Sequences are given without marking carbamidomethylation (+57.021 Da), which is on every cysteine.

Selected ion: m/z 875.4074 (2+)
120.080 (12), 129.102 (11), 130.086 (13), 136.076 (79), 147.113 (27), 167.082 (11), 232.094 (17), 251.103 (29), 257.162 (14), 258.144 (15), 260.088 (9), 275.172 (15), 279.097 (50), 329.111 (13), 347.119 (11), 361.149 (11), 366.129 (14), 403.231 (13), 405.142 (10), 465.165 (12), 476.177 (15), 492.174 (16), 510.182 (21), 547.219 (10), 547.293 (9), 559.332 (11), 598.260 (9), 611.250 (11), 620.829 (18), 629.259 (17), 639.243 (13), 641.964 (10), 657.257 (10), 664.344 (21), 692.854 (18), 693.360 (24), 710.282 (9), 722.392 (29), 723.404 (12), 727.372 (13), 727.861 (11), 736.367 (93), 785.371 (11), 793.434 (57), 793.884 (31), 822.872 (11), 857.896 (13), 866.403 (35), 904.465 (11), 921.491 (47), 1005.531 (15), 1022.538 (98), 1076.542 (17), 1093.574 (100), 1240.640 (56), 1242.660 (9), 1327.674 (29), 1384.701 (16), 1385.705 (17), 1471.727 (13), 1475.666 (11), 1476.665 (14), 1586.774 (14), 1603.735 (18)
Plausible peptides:
1. YDSGSFATQAYRGAQK (confidence 99%)
Modifications: none; Calculated mass: 1748.8118 Da; Error: -6.6 ppm; Precursor neutral mass: 1748.800 Da
Assigned peaks: 120.080 = imm. F, 129.102 = y1-H2O+, 130.086 = y1-NH3+, 136.076 = imm. Y, 147.113 = y1+, 232.094 = internal-SGS, 251.103 = a2+, 257.162 = y2-H2O+, 258.144 = y2-NH3+, 260.088 = internal-DSG, 275.172 = y2+, 279.097 = b2+, 347.119 = internal-DSGS, 366.129 = b3+, 403.231 = y4+, 405.142 = b4-H2O+, 492.174 = b5-H2O+, 510.182 = b5+, 547.293 = y10++, 559.332 = y5+, 620.829 = y11++, 629.259 = a6+, 639.243 = b6-H2O+, 657.257 = b6+, 664.344 = y12++, 692.854 = y13++, 693.360 = y13++ 13C, 710.282 = b7-H2O+, 722.392 = y6+, 727.372 = y14-H2O++, 727.861 = y14-NH3++, 736.367 = y14++, 785.371 = y15-NH3++, 793.434 = y7+, 793.884 = y15++, 866.403 = p-H2O++, 904.465 = y8-NH3+, 921.491 = y8+, 1005.531 = y9-NH3+, 1022.538 = y9+, 1076.542 = y10-NH3+, 1093.574 = y10+, 1240.640 = y11+, 1327.674 = y12+, 1384.701 = y13+, 1385.705 = y13+ 13C, 1471.727 = y14+, 1475.666 = b14+, 1476.665 = b14+ 13C, 1586.774 = y15+, 1603.735 = b15+

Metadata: Species: Homo sapiens. Digestion protease: trypsin. The fragments were produced by HCD.